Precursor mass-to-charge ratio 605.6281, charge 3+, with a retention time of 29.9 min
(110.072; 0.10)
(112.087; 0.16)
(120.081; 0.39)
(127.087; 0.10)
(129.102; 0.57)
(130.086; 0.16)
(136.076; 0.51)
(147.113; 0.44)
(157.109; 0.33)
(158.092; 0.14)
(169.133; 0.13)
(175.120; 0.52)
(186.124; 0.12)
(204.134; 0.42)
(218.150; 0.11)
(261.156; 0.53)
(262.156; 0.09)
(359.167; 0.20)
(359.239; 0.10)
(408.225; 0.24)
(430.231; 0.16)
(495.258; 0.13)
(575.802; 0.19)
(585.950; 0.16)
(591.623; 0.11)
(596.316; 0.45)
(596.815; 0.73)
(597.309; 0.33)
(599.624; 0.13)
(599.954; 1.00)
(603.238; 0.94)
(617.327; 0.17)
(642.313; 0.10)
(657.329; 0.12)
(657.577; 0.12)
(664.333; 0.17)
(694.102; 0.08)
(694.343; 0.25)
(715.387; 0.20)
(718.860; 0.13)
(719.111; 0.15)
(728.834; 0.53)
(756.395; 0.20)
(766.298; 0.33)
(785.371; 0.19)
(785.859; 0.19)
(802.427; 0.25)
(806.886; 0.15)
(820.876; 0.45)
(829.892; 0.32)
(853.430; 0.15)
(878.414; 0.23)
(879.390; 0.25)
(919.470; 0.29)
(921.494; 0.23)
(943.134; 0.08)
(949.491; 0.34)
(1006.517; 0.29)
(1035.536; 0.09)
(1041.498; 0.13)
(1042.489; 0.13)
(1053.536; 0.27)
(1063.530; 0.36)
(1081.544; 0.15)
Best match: RSDEDYLYREELAR
Chance of being right: 99%
Chemical formula: C77H119N23O28
Precursor mass error: +1.6 ppm
Share of listed intensity explained: 44%
Backbone bonds with an ion: 10 of 13
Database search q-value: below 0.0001
Annotated peaks:
mz,ion
599.954,prec-17^3+
603.238,b5
728.834,b11^2+
175.120,y1
136.076,Y immonium
596.316,internal YLYR
820.876,b13^2+
157.109,y1-18
766.298,b6
829.892,y13^2+
919.470,y7-17
879.390,b7
756.395,y6-17
359.167,b3
785.371,b12^2+
617.327,y5
664.333,y10^2+
112.087,R-17 immonium
158.092,y1-17
599.624,prec-18^3+
359.239,y3
Another precursor seems to contribute: RPVGASFSFGGK [z=2] - y1 147.113, y2 204.134, y3 261.156, y4 408.225, y5 495.258, b7 715.387, b8 802.427, b9 949.491, b10 1006.517, y11 1053.536, b11 1063.530

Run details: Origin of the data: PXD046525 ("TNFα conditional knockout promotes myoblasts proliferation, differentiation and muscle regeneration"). The analysed material came from Mus musculus. Experimental condition: material: primary myoblasts; genotype: floxed control (Tnf flox); time: 2 days differentiation; extract: cytoplasmic protein fraction. Protease for the digest: trypsin. Peptides were fragmented with HCD and the spectra were recorded on Orbitrap Exploris 480.